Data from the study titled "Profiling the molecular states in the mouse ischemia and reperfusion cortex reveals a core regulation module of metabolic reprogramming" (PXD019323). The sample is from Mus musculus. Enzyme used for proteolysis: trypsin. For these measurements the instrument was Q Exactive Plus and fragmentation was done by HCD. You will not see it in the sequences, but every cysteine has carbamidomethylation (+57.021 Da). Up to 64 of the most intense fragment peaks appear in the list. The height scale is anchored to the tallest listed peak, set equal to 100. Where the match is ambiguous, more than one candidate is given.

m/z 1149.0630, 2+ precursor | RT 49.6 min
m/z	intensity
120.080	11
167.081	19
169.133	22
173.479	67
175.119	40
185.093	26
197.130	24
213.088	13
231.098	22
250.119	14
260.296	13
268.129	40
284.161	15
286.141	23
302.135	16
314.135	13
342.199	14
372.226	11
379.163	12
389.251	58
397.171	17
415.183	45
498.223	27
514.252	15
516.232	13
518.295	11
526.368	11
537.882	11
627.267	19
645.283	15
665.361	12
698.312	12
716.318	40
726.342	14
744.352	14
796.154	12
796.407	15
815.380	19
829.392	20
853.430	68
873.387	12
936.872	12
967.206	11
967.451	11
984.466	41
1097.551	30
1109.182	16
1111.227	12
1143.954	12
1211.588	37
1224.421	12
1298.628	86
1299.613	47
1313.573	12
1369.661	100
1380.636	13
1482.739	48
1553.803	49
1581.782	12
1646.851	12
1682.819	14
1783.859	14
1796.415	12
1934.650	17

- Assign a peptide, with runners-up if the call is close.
  1) VPSTETEALASNLMGMFEK(hib)R [fairly confident]

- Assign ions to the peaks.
  120.080 immonium F, 167.081 int PS-H2O, 169.133 a2, 175.119 y1, 185.093 int PS, 197.130 b2, 213.088 int TE-H2O, 231.098 int TE, 268.129 int PST-H2O, 284.161 b3, 286.141 int PST, 302.135 int TEA, 372.226 y2-NH3, 389.251 y2, 415.183 int PSTE, 514.252 b5, 516.232 int PSTET, 518.295 y3, 665.361 y4, 726.342 b7-H2O, 744.352 b7, 796.407 y5, 815.380 b8, 853.430 y6, 967.451 y7-NH3, 984.466 y7, 1097.551 y8, 1211.588 y9, 1298.628 y10, 1369.661 y11, 1482.739 y12, 1553.803 y13, 1682.819 y14, 1783.859 y15

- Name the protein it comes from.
  Rab GDP dissociation inhibitor alpha (Gdi1, P50396), residues 119 to 138.